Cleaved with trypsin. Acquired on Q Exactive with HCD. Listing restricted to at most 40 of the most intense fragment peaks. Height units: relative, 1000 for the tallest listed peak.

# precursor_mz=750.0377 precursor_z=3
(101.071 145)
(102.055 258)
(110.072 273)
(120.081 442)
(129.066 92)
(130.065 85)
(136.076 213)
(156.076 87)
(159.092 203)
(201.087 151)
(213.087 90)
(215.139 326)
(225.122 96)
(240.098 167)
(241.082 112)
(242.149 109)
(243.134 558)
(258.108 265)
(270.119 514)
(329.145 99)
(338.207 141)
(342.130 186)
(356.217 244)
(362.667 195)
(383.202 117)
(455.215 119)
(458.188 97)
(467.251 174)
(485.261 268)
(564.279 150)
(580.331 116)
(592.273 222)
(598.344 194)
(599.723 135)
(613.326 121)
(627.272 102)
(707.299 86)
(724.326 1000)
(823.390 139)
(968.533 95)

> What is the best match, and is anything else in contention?
ELIEILQEAEQEVPDELHN 0.99

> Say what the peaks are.
724.33 (y6), 243.13 (b2), 270.12 (y2), 215.14 (a2), 110.07 (imm(H)), 485.26 (b4), 258.11 (QE internal), 102.06 (a1), 356.22 (b3), 592.27 (PDELH internal), 362.67 (y6 2+), 598.34 (b5), 342.13 (PDE internal), 467.25 (b4-H2O), 240.10 (QE-H2O internal), 201.09 (EA internal), 101.07 (imm(Q)), 338.21 (b3-H2O), 823.39 (y7), 455.22 (PDEL internal), 383.20 (y3), 580.33 (b5-H2O), 242.15 (LQ internal), 627.27 (y5), 329.15 (QEA internal), 458.19 (QEAE internal), 225.12 (b2-H2O), 968.53 (b8), 213.09 (PD internal), 707.30 (y6-NH3)

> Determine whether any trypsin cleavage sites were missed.
It has none.

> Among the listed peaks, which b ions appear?
b2, b3, b4, b5 and b8.

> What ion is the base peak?
The ion observed at m/z 724.326 is y6. It represents the last 6 residues (PDELHN), charge 1+.

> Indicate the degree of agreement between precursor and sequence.
The computed m/z is 750.0375; the error is therefore +0.3 ppm.